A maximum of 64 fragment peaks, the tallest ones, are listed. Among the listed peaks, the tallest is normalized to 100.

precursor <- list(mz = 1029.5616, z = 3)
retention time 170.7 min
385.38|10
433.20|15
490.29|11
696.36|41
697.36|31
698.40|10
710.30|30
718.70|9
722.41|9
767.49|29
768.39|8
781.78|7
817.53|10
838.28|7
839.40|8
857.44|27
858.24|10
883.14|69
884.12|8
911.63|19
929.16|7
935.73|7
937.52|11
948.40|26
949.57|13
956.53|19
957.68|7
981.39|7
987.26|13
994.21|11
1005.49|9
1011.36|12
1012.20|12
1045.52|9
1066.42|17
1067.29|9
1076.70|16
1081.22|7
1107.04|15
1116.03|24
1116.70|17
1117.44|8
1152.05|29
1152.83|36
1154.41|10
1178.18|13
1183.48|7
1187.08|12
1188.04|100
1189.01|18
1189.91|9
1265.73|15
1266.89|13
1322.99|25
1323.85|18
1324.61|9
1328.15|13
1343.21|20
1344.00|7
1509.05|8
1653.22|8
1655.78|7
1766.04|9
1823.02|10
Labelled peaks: 433.20 is y2 | 490.29 is y3 | 710.30 is y5 | 718.70 is y12(2+) | 722.41 is b4 | 817.53 is b5-H2O or b13-H2O(2+) | 839.40 is y6-H2O | 857.44 is y6 | 858.24 is y6 isotope | 883.14 is b14(2+) | 911.63 is b15(2+) | 948.40 is b6 | 949.57 is b6 isotope | 956.53 is y7 | 957.68 is y7 isotope | 1005.49 is b7 | 1066.42 is b18(2+) | 1076.70 is b8 | 1116.03 is b19(2+) | 1117.44 is y20-H2O(2+) | 1183.48 is y21(2+) | 1265.73 is y10 | 1266.89 is y10 isotope | 1322.99 is y11 | 1323.85 is y11 isotope | 1328.15 is b23(2+)
Plausible peptides:
  [+229.1629]-SYELLLGATC[+57.0215]DAQLGPVIVFGYGGK[+229.1629]	0.99
Modified residues: a TMT 6/10/11-plex tag on the N-terminus, carbamidomethylation on C10 and a TMT 6/10/11-plex tag on K25 | Chemical formula: C136[13C]8H226N30[15N]2O40S | Calculated monoisotopic mass: 3085.6564 Da | Precursor error: +2.1 ppm | Explained intensity: 43% | Species: Paratrimastix pyriformis | Measured neutral mass: 3085.663 Da | Order taken from the database: S1-L4, T9-Q13, P16-I18, G21-Y22, G24-K25

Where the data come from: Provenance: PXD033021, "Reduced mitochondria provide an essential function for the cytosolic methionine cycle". The sample is from Paratrimastix pyriformis. Experimental condition: material: cells; tmt channels: differential centrifugation subcellular fractions (LOPIT). The protease here was trypsin. Instrument: Orbitrap Fusion (fragmentation by CID). Fragment m/z values are accurate only to about 0.5.